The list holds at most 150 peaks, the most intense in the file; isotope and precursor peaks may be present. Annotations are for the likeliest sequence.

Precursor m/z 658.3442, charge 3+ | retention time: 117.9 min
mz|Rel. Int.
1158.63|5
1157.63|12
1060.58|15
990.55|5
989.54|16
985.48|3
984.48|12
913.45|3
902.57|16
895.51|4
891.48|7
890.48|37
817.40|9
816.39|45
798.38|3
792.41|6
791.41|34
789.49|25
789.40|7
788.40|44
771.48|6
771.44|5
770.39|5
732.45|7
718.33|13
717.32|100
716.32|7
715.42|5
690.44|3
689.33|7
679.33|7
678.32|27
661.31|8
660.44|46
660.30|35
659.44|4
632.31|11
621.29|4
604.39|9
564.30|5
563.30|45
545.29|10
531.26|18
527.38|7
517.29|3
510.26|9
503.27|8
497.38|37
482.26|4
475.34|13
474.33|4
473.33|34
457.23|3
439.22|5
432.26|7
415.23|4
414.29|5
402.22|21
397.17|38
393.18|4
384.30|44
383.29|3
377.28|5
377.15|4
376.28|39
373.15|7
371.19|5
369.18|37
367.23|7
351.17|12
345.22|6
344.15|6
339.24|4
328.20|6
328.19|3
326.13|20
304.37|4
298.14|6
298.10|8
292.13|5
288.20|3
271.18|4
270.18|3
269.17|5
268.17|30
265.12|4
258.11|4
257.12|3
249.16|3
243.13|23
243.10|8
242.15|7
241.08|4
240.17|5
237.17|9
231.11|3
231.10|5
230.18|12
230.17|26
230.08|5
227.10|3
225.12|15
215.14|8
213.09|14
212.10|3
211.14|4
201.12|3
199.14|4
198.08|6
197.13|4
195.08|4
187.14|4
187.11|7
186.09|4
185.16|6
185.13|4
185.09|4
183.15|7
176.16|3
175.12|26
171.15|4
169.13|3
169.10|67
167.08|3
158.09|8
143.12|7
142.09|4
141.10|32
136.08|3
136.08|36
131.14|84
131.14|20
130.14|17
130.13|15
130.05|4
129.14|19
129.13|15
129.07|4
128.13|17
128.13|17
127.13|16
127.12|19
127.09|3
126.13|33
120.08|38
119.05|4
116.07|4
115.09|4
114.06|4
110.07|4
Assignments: reporter 126.13, reporter 127.12, reporter 127.13, reporter 128.13, reporter 128.13, reporter 129.13, reporter 129.14, reporter 130.13, reporter 130.14, reporter 131.14, reporter 131.14, y_1-NH3+ 158.09, y_1+ 175.12, cleaved tag 230.17, VPA internal 268.17, VPA internal iso1 269.17, AVV internal 270.18, y_2-NH3+ 271.18, y_2+ 288.20, VID internal 328.19, y_3-NH3+ 328.20, y_3+ 345.22, VPAV internal 367.23, b_2+ 402.22, y_4-NH3+ 415.23, y_4+ 432.26, a_3+ 503.27, b_3+ 531.26, y_5-H2O+ 545.29, y_5+ 563.30, y_5+ iso1 564.30, a_4+ 632.31, b_4+ 660.30, b_4+ iso1 661.31, y_6+ 678.32, y_6+ iso1 679.33, a_5+ 689.33, b_5+ 717.32, b_5+ iso1 718.33, a_6+ 788.40, a_6+ iso1 789.40, y_7+ 791.41, y_7+ iso1 792.41, b_6-H2O+ 798.38, b_6+ 816.39, b_6+ iso1 817.40, y_8+ 890.48, y_8+ iso1 891.48, b_7+ 913.45, b_8+ 984.48, b_8+ iso1 985.48, y_9+ 989.54, y_9+ iso1 990.55, y_10+ 1060.58, y_11+ 1157.63, y_11+ iso1 1158.63
Match: (tmt)-GDEEGVPAVVIDMSGLR
Match confidence: very strong, 99%
Elemental formula: C81[13C]4H142N21[15N]O29S
Calculated monoisotopic mass: 1972.0138 Da
Mass error: -1.5 ppm
Explained intensity: 51%
From protein: Plastin-2 (LCP1, P13796)
Location: 310-326
Measured neutral mass: 1972.011 Da

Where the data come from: Organism: Homo sapiens. Experimental condition: run type: fraction series; material: cells; fraction: 2. Enzyme used for proteolysis: trypsin. Precursors were fragmented using HCD; instrument: Q Exactive HF.